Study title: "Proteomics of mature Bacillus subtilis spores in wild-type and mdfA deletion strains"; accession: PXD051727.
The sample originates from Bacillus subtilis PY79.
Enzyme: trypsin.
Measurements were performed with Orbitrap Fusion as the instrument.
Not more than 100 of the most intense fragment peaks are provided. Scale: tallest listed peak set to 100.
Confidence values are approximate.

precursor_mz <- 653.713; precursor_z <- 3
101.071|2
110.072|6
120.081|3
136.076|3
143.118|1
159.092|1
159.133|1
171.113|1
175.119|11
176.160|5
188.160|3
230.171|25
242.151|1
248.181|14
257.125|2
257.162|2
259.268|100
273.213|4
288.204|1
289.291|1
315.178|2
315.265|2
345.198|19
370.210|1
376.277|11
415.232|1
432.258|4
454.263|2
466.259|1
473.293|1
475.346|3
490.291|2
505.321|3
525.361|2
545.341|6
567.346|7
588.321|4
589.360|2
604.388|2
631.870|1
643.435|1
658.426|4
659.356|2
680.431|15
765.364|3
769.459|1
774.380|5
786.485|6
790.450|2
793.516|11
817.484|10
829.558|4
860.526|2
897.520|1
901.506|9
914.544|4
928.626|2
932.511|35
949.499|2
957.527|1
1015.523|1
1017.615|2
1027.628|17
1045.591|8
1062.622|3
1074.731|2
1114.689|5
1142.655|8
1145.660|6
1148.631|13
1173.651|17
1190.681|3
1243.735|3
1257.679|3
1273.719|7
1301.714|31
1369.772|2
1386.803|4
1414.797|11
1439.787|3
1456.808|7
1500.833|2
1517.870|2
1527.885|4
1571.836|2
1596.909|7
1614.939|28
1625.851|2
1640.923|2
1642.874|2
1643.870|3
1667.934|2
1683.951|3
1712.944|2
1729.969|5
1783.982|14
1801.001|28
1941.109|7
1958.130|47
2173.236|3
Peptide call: [TMT6plex]-N[Deamidated]K[TMT6plex]DDLQQIISAVR, probability 0.99
Modifications: a TMT 6/10/11-plex tag on the N-terminus, deamidation on N1 and a TMT 6/10/11-plex tag on K2
Molecular formula: C79[13C]8H149N21[15N]2O27
Theoretical neutral mass: 1958.1202 Da
Share of listed intensity explained: 37%
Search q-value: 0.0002
Species: Bacillus subtilis
Neutral mass: 1958.117 Da
Stretches of unproven order: S10-V12
Fragment matches: 932.51 is b4; 1301.71 is b7; 230.17 is tag ion; 345.20 is b1; 1173.65 is b6; 1027.63 is y9; 1414.80 is b8; 175.12 is y1; 817.48 is b3; 1045.59 is b5; 1142.66 is y10; 1273.72 is a7; 1596.91 is b10-H2O; 786.49 is y7; 545.34 is y5; 1145.66 is a6; 658.43 is y6; 432.26 is y4; 1386.80 is a8; 914.54 is y8; 588.32 is int(K[TMT6plex]DD); 1527.89 is b9; 1257.68 is y11; 101.07 is Imm-Q; 257.16 is y2-NH3; 1667.93 is b11-H2O; 769.46 is y7-NH3; 897.52 is y8-NH3; 415.23 is y4-NH3; 370.21 is int(LQQ)